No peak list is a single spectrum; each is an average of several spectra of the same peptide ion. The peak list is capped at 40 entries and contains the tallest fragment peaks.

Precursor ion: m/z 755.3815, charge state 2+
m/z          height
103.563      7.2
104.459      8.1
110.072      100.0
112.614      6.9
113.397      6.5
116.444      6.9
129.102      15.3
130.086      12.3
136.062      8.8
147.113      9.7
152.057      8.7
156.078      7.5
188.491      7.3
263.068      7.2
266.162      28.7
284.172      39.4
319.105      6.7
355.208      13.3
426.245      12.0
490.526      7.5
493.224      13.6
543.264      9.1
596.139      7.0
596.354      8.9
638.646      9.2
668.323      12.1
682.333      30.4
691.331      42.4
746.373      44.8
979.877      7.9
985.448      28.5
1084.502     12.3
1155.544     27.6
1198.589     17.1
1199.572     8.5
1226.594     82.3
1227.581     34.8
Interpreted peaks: 147.113 y1 +K, 284.172 y2 +H, 355.208 y3 +A, 426.245 y4 +A, 596.354 y6 +AV, 985.448 b9, 493.224 b9^2, 1084.502 b10 +V, 1155.544 b11 +A, 1226.594 b12 +A, 682.333 b13^2 +H, 129.102 y1-H2O, 130.086 y1-NH3, 266.162 y2-H2O, 1198.589 a12, 746.373 p-H2O^2, 110.072 imm H, 1227.581 b12 M+1
First choice: E(-18.01)RGEGFQQAVAAHK
ID confidence: 90%
Not ruled out: none close
Mods: cyclisation to pyroglutamate on E1; Chemical formula: C65H100N22O20; Matched intensity: 74%; Cleavages seen: 6 of 13; From protein: Ribose import binding protein RbsB (rbsB, P02925); Location: 165-178; Residues the ladder does not order: E1-Q8

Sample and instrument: Sample origin: Escherichia coli. Which fragmentation method? HCD.